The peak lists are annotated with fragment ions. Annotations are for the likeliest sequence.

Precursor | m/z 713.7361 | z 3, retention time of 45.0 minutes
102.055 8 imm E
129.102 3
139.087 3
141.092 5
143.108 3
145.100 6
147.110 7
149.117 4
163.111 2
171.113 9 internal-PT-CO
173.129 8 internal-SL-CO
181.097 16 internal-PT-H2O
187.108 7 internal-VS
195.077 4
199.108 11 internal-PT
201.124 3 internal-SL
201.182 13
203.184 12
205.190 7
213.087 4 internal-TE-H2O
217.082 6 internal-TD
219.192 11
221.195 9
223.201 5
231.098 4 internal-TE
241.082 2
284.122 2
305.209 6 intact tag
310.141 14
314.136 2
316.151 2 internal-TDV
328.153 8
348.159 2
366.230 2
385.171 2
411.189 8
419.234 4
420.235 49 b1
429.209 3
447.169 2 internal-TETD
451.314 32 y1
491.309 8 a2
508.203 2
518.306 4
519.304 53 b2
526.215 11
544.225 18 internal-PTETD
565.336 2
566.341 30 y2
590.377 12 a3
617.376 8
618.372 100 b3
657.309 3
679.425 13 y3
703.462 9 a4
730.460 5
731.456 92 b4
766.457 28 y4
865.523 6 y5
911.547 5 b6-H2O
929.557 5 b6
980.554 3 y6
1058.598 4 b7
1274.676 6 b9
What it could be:
#1 [+304.2054]-DVVLPTETDVSLDK[+304.2054]: high, 99%
Modifications: an iTRAQ 8-plex tag on the N-terminus and an iTRAQ 8-plex tag on K14 | Monoisotopic mass: 2138.1932 Da | Precursor mass error: -3.1 ppm | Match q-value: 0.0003 | Neutral mass: 2138.186 Da | Stretches of unproven order: P5-T6

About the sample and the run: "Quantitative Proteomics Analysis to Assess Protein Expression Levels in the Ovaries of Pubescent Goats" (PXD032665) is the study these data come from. Species of origin: Capra hircus. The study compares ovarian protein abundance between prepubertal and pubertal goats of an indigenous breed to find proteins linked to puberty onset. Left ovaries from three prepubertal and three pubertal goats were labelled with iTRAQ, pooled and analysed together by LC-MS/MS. The sample was digested using trypsin. Note that the instrument was Q Exactive HF.